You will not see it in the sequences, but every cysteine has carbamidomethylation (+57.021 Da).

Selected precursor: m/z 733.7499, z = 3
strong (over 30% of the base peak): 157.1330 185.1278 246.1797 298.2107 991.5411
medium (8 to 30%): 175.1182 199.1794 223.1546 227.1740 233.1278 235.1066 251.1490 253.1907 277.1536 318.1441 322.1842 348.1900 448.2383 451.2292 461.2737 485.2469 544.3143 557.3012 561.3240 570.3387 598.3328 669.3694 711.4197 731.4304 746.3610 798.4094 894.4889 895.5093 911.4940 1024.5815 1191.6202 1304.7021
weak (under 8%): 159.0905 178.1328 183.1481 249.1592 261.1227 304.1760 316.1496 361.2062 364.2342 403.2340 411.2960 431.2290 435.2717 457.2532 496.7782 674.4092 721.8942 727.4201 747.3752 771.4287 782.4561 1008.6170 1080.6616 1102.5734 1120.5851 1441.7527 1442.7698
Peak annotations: 246.1797 y2 +VK, 361.2062 y3 +D, 448.2383 y4 +S, 561.3240 y5 +L, 674.4092 y6 +L, 731.4304 y7 +G, 894.4889 y8 +Y, 991.5411 y9 +P, 1120.5851 y10 +E, 1191.6202 y11 +A, 1304.7021 y12 +L, 1441.7527 y13 +H, 185.1278 b2 +AL, 298.2107 b3 +L, 411.2960 b4 +L, 1008.6170 b9, 1102.5734 y10-H2O, 157.1330 a2, 199.1794 internal LL-CO, 223.1546 internal LH-CO, 227.1740 internal LL, 233.1278 internal PY-CO, 235.1066 internal YA, 249.1592 internal LY-CO, 251.1490 internal LH, 261.1227 internal PY, 277.1536 internal LY, 316.1496 internal LSD, 318.1441 internal PYG, 322.1842 internal ALH, 348.1900 internal LYA, 364.2342 internal LHL, 431.2290 internal PYGL, 435.2717 internal ALHL, 451.2292 internal HLAE, 461.2737 internal LLYA, 485.2469 internal YALH, 544.3143 internal PYGLL
Interpretation: ALLLYALHLAEPYGLLSDVK, 99%
Formula: C105H167N23O28
Monoisotopic mass: 2198.2351 Da
Intensity explained: 76%
Bonds covered: 15 of 19
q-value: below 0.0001
Order not fixed by the main ion series: A1-L2, Y5-L7, V19-K20

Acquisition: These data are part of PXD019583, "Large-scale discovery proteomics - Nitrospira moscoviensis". The specimen is from Nitrospira moscoviensis. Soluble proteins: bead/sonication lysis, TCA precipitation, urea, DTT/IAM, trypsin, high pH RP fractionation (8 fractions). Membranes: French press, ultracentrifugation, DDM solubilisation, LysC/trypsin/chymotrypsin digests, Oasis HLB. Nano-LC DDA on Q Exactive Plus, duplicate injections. Experimental condition: run type: fraction series; strain: M-1; genome: NZ_CP011801.1; material: cells; medium: NOB mineral salts medium with nitrite; setting: membrane bioreactor, steady state; extract: soluble protein fraction, high pH reversed-phase fractionated; fraction: high pH fraction 8. For digestion, trypsin was used.